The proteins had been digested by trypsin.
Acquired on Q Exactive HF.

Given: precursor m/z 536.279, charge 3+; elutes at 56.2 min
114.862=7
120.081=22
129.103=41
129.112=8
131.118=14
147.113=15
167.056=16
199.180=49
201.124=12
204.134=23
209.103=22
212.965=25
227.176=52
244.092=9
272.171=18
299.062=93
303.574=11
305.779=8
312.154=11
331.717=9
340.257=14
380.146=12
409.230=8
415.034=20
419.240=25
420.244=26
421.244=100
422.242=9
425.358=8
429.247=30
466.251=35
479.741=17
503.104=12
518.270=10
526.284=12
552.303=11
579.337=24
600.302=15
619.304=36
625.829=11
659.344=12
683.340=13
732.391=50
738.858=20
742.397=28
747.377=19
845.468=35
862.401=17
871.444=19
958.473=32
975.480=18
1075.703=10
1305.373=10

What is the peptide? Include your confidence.
LQDFKLDFGNPQGK (confidence 0.99)

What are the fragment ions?
120.081: imm(F)
129.103: y1-H2O
147.113: y1
204.134: y2
429.247: y4
479.741: y9-NH3++
552.303: y10++
600.302: y6
625.829: y11++
683.340: y12++
738.858: y13-NH3++
747.377: y7
862.401: y8
958.473: y9-NH3
975.480: y9

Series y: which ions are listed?
y1, y2, y4, y6, y7, y8, y9, y10, y11 and y12.

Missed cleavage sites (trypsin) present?
1 (after K5).